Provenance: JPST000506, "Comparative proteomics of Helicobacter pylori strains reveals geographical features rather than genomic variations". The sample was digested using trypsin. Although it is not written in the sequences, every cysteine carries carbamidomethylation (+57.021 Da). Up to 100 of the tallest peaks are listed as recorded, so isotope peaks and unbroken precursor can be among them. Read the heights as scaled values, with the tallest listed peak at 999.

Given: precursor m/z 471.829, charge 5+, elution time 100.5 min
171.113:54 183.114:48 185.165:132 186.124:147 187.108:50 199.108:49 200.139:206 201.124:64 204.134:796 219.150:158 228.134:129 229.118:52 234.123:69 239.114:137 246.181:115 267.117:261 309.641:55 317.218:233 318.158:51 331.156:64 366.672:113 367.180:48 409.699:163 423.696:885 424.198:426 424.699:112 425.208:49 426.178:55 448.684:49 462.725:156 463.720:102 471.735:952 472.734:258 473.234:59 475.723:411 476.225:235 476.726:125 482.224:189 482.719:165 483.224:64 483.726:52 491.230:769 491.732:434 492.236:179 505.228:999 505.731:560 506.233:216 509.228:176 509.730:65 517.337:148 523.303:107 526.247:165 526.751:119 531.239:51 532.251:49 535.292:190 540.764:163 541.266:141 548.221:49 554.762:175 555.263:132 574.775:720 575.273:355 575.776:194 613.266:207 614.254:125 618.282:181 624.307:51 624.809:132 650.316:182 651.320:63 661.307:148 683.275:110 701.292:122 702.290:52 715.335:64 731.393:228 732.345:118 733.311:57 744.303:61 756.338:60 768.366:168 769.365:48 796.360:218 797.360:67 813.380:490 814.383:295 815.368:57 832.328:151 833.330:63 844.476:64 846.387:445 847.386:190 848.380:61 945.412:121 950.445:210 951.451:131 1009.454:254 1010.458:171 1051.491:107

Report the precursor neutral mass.
Multiplying (m/z − 1.00728) by 5 gives a neutral mass of 2354.109 Da.

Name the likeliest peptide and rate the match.
  LDSHAHANYVVPTHYDSMIGK (confidence 0.99)

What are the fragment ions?
171.113 = IG internal | 186.124 = y2-H2O | 187.108 = y2-NH3 | 199.108 = PT internal | 201.124 = a2 | 204.134 = y2 | 229.118 = b2 | 239.114 = TH internal | 317.218 = y3 | 331.156 = b6++ | 366.672 = b7++ | 423.696 = b8++ | 424.198 = b8++ iso1 | 424.699 = b8++ iso2 | 475.723 = y8++ | 476.225 = y8++ iso1 | 476.726 = y8++ iso2 | 505.228 = b9++ | 505.731 = b9++ iso1 | 506.233 = b9++ iso2 | 526.247 = y9++ | 526.751 = y9++ iso1 | 535.292 = y5 | 554.762 = b10++ | 555.263 = b10++ iso1 | 574.775 = y10++ | 575.273 = y10++ iso1 | 575.776 = y10++ iso2 | 614.254 = PTHYD internal | 624.307 = y11++ | 650.316 = y6 | 651.320 = y6 iso1 | 661.307 = b6 | 701.292 = PTHYDS internal | 702.290 = PTHYDS internal iso1 | 732.345 = b7 | 796.360 = y7-NH3 | 797.360 = y7-NH3 iso1 | 813.380 = y7 | 814.383 = y7 iso1 | 846.387 = b8 | 847.386 = b8 iso1 | 950.445 = y8 | 951.451 = y8 iso1 | 1009.454 = b9 | 1010.458 = b9 iso1 | 1051.491 = y9

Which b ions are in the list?
b2, b6, b7, b8, b9 and b10.

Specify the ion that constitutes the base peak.
Identity of m/z 505.228: b9++ - the first 9 residues (LDSHAHANY), charge 2+.

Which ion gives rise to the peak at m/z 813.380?
The ion y7 gives the peak at m/z 813.380; it corresponds to the last 7 residues (YDSMIGK), charge 1+.

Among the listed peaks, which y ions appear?
y2, y3, y5, y6, y7, y8, y9, y10 and y11.